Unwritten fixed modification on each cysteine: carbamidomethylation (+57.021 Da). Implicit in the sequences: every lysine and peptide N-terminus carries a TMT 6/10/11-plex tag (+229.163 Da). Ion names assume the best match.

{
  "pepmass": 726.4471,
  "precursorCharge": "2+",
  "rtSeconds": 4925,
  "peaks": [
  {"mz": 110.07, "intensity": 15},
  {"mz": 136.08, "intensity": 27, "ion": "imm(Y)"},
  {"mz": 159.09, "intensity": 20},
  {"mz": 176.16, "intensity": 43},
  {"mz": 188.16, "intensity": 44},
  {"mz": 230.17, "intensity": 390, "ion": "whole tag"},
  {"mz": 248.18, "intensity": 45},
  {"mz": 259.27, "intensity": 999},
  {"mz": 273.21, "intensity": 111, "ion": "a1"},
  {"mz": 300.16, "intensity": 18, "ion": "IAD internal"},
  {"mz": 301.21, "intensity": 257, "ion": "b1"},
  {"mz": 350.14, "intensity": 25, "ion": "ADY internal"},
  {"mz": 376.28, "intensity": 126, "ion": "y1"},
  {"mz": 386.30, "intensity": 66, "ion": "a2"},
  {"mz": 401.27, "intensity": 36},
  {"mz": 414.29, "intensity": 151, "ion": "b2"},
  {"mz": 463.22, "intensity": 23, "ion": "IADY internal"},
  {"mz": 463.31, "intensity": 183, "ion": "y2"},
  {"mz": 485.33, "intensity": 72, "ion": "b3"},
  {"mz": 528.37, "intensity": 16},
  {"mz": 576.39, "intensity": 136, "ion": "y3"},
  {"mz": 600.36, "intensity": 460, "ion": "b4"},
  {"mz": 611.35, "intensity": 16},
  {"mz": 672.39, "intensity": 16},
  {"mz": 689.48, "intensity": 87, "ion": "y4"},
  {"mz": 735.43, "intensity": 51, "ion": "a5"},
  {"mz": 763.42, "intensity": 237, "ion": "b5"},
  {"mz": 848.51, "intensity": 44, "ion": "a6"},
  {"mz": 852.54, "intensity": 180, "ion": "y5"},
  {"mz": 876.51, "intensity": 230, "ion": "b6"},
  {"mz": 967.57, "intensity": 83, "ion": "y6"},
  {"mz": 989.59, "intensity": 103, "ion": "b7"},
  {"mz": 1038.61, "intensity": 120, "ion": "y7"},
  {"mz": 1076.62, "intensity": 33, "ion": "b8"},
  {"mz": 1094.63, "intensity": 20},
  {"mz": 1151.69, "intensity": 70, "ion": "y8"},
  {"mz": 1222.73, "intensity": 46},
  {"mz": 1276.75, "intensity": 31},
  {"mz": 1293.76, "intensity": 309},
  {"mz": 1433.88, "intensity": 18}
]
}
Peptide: AIADYLLSK (0.99)
Modifications: only the fixed ones; Formula: C62[13C]8H116N12[15N]2O18; Theoretical neutral mass: 1450.8801 Da; Precursor error: -0.3 ppm; Matched intensity: 66%; Cleavages seen: 8 of 8; Protein: 5-amino-6-(5-phospho-D-ribitylamino)uracil phosphatase YwtE (ywtE, P96741); Species: Bacillus subtilis; Measured neutral mass: 1450.880 Da

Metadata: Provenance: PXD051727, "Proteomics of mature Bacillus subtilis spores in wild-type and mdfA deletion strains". Sample origin: Bacillus subtilis PY79. Sample conditions: strain: PY79; material: mature spores; extract: high pH reversed-phase peptide fraction; fraction: 6. Proteolytic enzyme: trypsin. MS/MS acquired on Orbitrap Fusion.